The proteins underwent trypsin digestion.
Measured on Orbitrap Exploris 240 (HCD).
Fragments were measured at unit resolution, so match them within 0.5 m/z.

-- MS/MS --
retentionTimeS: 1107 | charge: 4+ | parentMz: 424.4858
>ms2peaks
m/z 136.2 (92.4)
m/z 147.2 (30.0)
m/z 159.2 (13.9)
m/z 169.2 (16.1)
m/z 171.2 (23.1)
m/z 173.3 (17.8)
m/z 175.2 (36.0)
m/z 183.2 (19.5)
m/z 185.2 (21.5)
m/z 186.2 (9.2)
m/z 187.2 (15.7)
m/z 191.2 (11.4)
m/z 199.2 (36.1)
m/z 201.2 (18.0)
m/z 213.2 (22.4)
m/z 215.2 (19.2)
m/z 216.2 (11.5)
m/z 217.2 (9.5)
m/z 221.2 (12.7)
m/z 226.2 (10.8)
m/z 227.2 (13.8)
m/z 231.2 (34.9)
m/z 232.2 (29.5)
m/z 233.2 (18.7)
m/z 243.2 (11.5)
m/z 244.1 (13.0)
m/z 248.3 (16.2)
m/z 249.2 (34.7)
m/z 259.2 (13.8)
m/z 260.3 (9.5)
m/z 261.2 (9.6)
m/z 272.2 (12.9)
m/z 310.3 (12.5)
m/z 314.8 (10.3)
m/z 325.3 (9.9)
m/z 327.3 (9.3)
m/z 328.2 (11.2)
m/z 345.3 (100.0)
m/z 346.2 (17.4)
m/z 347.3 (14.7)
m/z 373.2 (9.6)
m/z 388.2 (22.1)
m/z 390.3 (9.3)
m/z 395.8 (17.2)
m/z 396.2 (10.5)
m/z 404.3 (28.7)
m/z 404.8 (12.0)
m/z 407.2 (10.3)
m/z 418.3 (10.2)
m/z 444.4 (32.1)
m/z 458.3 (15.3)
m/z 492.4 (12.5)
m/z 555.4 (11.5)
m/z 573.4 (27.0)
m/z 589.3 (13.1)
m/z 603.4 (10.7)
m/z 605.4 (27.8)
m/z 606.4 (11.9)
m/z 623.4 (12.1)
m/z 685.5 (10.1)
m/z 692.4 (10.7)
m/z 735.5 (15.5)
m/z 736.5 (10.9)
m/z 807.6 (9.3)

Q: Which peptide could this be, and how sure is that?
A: KELHGQNPVVTFPTK
Posterior probability: 0.99

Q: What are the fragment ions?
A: 147.2 y1; 231.2 y2-NH3; 248.3 y2; 327.3 y3-H2O; 345.3 y3; 404.3 b7++; 492.4 y4; 692.4 y6; 807.6 b7

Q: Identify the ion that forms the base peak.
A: The ion at m/z 345.3 is y3, corresponding to the last 3 residues (PTK), charge 1+.

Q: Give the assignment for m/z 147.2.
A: The signal at m/z 147.2 is annotated y1: the last residue (K), charge 1+.